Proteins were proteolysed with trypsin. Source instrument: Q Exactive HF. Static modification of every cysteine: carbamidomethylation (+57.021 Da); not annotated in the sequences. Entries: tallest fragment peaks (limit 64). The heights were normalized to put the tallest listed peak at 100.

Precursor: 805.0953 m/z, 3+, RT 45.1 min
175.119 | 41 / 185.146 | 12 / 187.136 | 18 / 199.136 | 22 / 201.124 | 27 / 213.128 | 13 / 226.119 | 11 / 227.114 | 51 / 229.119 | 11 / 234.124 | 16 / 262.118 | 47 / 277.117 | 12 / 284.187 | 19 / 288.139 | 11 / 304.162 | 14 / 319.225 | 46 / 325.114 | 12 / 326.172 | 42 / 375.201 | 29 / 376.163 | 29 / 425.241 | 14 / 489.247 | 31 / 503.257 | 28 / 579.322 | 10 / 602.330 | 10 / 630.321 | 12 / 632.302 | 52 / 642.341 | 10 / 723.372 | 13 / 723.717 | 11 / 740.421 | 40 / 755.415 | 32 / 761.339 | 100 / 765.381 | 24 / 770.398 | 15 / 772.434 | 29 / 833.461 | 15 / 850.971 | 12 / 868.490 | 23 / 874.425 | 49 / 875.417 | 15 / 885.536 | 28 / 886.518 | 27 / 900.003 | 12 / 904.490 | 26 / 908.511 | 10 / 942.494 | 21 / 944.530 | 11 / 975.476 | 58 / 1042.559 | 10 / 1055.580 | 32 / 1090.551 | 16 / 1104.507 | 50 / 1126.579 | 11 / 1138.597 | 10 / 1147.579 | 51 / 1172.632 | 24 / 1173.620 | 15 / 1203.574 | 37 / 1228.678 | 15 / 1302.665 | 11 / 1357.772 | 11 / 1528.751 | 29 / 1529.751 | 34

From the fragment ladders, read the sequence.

With m/z 805.0953 and charge 3+, the precursor has a neutral mass of 2412.264 Da.

For the y series, read from the C-terminus and start from water plus a proton (19.018):
y1 175.119: +156.101 = R
y2 304.162: +129.043 = E
y3 375.201: +71.039 = A
y4 503.257: +128.056 = Q
y5 632.302: +129.045 = E
y6 761.339: +129.037 = E
y7 874.425: +113.086 = L/I
y8 975.476: +101.051 = T
y9 1104.507: +129.031 = E
y10 1203.574: +99.067 = V
y(n) 1528.751: +325.177 = a stretch of undetermined residues
Subtracting the last y ion from MH+: 884.52 = a stretch of undetermined residues

b ions: N-terminus first, starting mass one proton (1.007):
b2 262.118: +261.111 = a gap that could be F + N
b3 376.163: +114.045 = N
b4 489.247: +113.084 = L/I
b5 602.330: +113.083 = L/I
b7 772.434: +170.104 = a gap that could be A + V, or G + L/I

From b 772.434, y 1528.751 and the neutral mass: 113.09 = L/I

Result: [gap 261.111]NLL[gap 170.104]L[gap 325.177]VETLEEQAER, incomplete where a mass is shown. Each L may be isoleucine.

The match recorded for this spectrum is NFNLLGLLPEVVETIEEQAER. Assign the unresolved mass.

NF accounts for the 261.111 gap (calc. 261.111).
GL accounts for the 170.104 gap (calc. 170.106).
PEV accounts for the 325.177 gap (calc. 325.164).
Calculated mass 2412.254 Da; observed 2412.264 Da.

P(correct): 90%
Labelled peaks: y(1) (175.119); internal EV-28 (201.124); internal EV (229.119); a(2) (234.124); b(2) (262.118); y(2) (304.162); internal PEV (326.172); y(3) (375.201); b(3) (376.163); internal PEVV (425.241); b(4) (489.247); y(4) (503.257); b(5) (602.330); y(5) (632.302); b(7)-17 (755.415); y(6) (761.339); b(7) (772.434); b(8)-17 (868.490); y(7) (874.425); y(8) (975.476); y(9) (1104.507); y(10) (1203.574); y(11) (1302.665); y(13) (1528.751); y(13) isotope (1529.751)